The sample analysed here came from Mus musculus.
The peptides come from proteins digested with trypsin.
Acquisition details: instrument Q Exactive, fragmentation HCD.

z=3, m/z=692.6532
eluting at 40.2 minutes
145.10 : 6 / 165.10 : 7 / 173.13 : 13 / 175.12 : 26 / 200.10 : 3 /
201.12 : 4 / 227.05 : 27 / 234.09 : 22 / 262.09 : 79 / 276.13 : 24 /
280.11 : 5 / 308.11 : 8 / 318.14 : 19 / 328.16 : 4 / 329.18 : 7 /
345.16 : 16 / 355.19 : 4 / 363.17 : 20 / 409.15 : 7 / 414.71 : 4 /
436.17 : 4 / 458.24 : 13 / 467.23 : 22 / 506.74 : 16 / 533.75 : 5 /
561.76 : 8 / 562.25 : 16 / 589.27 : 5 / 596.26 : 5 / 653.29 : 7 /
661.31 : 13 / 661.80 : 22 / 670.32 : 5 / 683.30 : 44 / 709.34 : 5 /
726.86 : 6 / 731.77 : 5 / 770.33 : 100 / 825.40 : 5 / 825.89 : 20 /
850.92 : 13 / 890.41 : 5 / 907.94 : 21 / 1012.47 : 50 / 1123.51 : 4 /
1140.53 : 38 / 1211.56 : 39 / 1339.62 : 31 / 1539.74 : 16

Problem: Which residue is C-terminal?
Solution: Arginine, i.e. R.

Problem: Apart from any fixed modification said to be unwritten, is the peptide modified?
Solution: Reportable modification: yes; carbamidomethylation on C2 and a diglycine remnant of ubiquitin on K10.

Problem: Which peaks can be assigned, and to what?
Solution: {"175.12": "y1", "467.23": "y3", "596.26": "y4", "683.30": "y5", "770.33": "y6", "1012.47": "y7", "506.74": "y7^2", "1140.53": "y8", "1211.56": "y9", "1339.62": "y10", "670.32": "y10^2", "726.86": "y11^2", "1539.74": "y12", "907.94": "y14^2", "262.09": "b2", "409.15": "b3", "1123.51": "y8-NH3", "561.76": "y8-H2O^2", "562.25": "y8-NH3^2", "661.31": "y10-H2O^2", "661.80": "y10-NH3^2", "825.40": "y13-H2O^2", "825.89": "y13-NH3^2", "234.09": "a2", "173.13": "internal-SI-CO", "200.10": "internal-QA", "201.12": "internal-SI", "276.13": "internal-FQ", "280.11": "internal-C[Carbamidomethyl]F-CO", "308.11": "internal-C[Carbamidomethyl]F", "328.16": "internal-QAQ", "329.18": "internal-QSI", "345.16": "internal-FQS-H2O", "363.17": "internal-FQS", "436.17": "internal-C[Carbamidomethyl]FQ"}

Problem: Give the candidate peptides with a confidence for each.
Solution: TC[Carbamidomethyl]FQSIQAQK[GG]SSEYER
Est. probability: 0.99